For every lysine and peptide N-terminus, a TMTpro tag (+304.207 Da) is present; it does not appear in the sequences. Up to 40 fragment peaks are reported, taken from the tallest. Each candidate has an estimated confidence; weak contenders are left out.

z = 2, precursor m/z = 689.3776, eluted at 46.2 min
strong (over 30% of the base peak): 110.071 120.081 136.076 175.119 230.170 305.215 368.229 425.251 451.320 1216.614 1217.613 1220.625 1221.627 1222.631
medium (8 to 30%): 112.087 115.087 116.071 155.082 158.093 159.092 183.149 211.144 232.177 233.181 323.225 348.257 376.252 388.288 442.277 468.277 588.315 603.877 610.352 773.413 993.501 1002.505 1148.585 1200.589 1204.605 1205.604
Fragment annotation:
175.119: y1+ +R
442.277: y4+ +GPL
1002.505: y8+
376.252: b1+ +A
610.352: b3+ +FS
773.413: b4+ +Y
993.501: b6+ +YG
158.093: y1-NH3+
368.229: y3-NH3+
425.251: y4-NH3+
588.315: y5-NH3+
348.257: a1+
112.087: Imm-R-NH3
120.081: Imm-F
136.076: Imm-Y
305.215: cleaved tag
Rank 1: AFSYYGPLR
Match confidence: almost certain
Other possibilities: nothing close
Molecular formula: C60[13C]7H97N13[15N]2O16; Precursor mass error: -0.5 ppm; Backbone bonds with an ion: 6 of 8; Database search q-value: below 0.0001; Protein match: Serine/arginine-rich splicing factor 7 (SRSF7, Q16629); Order not fixed by the main ion series: F2-S3, P7-L8

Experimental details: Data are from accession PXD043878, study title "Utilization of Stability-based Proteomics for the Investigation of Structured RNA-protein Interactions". Biological source: Homo sapiens. Experimental condition: strain: LNCaP; material: nuclear lysate. Protease: trypsin. Fragmentation by HCD; spectra measured on Orbitrap Exploris 480.